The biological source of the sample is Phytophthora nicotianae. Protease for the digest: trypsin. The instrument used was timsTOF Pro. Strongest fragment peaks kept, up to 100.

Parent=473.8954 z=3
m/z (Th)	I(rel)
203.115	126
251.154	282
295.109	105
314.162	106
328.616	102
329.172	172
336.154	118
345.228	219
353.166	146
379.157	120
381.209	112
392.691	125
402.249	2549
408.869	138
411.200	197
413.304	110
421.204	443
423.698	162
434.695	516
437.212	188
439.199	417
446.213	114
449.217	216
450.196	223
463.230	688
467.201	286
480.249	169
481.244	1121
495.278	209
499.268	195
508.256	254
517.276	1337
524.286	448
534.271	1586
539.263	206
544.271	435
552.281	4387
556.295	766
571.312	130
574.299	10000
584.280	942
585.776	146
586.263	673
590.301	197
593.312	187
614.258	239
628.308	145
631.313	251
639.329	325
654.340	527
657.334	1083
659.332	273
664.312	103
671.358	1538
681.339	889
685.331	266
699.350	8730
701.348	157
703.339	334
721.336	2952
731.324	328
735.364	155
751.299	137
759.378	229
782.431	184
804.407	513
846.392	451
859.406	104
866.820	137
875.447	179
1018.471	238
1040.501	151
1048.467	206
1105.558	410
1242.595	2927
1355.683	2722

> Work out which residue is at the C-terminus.
Arginine, i.e. R.

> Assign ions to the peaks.
y_3 +LGR 345.228, y_4 +G 402.249, y_5 +N[Deamidated] 517.276, y_6 +G 574.299, y_7 +M[Oxidation] 721.336, y_10 +TAF 1040.501, b_2 +LH 251.154, b_4 +ET 481.244, b_5 +A 552.281, b_6 +F 699.350, b_7 +M[Oxidation] 846.392, b_7^2+ 423.698, y_7-CH4SO 657.334, y_8-CH4SO 804.407, y_9-CH4SO 875.447, y_12-CH4SO 1242.595, b_4-H2O 463.230, b_5-H2O 534.271, b_6-H2O 681.339, b_11-H2O^2+ 585.776, b_11-NH3^2+ 586.263, a_5 524.286, a_6 671.358, int(HETA) 439.199, int(TAFM[Oxidation]) 467.201

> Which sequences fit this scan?
LHETAFM[Oxidation]GN[Deamidated]GLGR 98%

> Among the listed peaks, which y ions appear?
y3, y4, y5, y6, y7 and y10.

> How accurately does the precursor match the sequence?
Theoretical m/z 473.8944; mass error +2.2 ppm.

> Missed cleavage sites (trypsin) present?
The peptide contains none.

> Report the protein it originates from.
mitochondrial processing peptidase (L915_07832, W2GXQ1), residues 175 to 187; it is shared, with other genes numbering 1.